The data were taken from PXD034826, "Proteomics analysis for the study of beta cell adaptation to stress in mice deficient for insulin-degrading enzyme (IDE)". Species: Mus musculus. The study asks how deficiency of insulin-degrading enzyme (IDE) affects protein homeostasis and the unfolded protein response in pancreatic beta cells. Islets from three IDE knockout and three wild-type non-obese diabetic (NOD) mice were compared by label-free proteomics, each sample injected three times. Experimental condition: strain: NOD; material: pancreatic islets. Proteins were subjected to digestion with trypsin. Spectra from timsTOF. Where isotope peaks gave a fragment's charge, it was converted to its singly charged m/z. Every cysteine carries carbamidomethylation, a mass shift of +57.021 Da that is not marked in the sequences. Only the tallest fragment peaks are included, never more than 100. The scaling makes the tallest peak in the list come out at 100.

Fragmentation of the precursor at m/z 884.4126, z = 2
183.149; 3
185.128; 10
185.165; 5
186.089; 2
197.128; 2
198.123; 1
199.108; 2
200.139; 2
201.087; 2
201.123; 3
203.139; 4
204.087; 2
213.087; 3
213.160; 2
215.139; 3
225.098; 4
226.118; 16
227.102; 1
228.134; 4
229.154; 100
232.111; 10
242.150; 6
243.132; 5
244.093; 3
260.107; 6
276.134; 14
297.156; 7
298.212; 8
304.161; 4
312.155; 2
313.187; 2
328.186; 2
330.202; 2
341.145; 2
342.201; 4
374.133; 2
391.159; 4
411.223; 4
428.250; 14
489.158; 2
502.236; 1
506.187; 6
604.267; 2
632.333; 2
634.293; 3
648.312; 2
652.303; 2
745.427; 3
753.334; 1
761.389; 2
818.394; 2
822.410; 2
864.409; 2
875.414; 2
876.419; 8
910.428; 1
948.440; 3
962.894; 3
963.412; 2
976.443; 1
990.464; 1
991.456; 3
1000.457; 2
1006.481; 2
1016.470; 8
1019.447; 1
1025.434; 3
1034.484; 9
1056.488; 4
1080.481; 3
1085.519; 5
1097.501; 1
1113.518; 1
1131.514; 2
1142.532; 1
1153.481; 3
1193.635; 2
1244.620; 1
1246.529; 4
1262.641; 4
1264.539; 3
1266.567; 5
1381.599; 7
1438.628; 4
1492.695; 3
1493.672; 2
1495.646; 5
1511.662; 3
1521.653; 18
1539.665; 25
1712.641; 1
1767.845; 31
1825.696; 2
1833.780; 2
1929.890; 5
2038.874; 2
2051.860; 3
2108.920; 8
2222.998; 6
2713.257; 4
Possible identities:
  FQDDPDGLHQLDGTPL (99%)
Molecular formula: C77H114N20O28
Precursor error: -0.3 ppm
Bonds covered: 9 of 15
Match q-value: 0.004
Species: Mus musculus
Observed mass: 1766.811 Da
Residues whose order the peaks leave open: F1-Q2, P5-H9, P15-L16
Peaks accounted for:
y2 229.15
b2 276.13
y3 330.20
b3-NH3 374.13
b3 391.16
b4-NH3 489.16
b4 506.19
PDGLHQ internal 648.31
precursor-H2O++ 875.41
b9 1025.43
b10 1153.48
y12-H2O 1244.62
y12 1262.64
b11 1266.57
b12 1381.60
b13 1438.63
y14 1492.70
b14-H2O 1521.65
b14 1539.67